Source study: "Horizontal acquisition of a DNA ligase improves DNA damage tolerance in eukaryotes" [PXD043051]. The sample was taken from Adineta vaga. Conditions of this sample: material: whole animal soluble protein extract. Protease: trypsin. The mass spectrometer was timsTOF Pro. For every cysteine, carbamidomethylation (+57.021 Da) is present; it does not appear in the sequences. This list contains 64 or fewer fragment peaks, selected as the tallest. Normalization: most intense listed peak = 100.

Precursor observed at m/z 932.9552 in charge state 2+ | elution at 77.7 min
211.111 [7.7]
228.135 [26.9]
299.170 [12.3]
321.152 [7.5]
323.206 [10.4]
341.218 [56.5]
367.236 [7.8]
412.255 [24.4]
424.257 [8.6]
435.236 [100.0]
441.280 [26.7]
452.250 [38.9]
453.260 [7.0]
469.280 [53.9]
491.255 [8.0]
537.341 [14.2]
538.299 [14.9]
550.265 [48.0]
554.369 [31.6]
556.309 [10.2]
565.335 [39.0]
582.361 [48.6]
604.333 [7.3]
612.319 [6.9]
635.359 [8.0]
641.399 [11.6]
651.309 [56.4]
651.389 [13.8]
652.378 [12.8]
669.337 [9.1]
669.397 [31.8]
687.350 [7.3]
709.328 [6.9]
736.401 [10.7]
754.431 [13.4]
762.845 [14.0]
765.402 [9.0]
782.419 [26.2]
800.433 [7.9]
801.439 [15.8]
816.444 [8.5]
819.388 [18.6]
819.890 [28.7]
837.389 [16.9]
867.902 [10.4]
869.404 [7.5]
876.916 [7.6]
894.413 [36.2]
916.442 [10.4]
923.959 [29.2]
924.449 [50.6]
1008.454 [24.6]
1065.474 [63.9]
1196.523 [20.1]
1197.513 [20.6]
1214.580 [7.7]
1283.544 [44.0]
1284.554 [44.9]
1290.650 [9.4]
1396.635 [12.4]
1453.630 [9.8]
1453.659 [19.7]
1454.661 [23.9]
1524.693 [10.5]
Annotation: 435.236 y(3)+, 550.265 y(4)+, 651.309 y(5)+, 837.389 y(6)+, 894.413 y(7)+, 1008.454 y(8)+, 1065.474 y(9)+, 1196.523 y(10)+, 1283.544 y(11)+, 1396.635 y(12)+, 1453.659 y(13)+, 1524.693 y(14)+, 762.845 y(14)++, 819.388 y(15)++, 228.135 b(2)+, 341.218 b(3)+, 412.255 b(4)+, 469.280 b(5)+, 582.361 b(6)+, 669.397 b(7)+, 800.433 b(8)+, 321.152 y(2)-NH3+, 867.902 y(16)-NH3++, 211.111 b(2)-NH3+, 323.206 b(3)-H2O+, 452.250 b(5)-NH3+, 565.335 b(6)-NH3+, 651.389 b(7)-H2O+, 782.419 b(8)-H2O+, 441.280 a(5)+, 554.369 a(6)+, 641.399 a(7)+, 923.959 precursor-H2O++, 924.449 precursor-NH3++, 299.170 internal NLA, 819.890 y(15)++ isotope, 1284.554 y(11)+ isotope, 1454.661 y(13)+ isotope
Putative IDs: {"INLAGLSMGNGWTDPYR": "very high, 99%"}
Formula: C82H125N23O25S | Mass error: +1.1 ppm | Intensity explained: 82% | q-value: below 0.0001 | Measured neutral mass: 1863.896 Da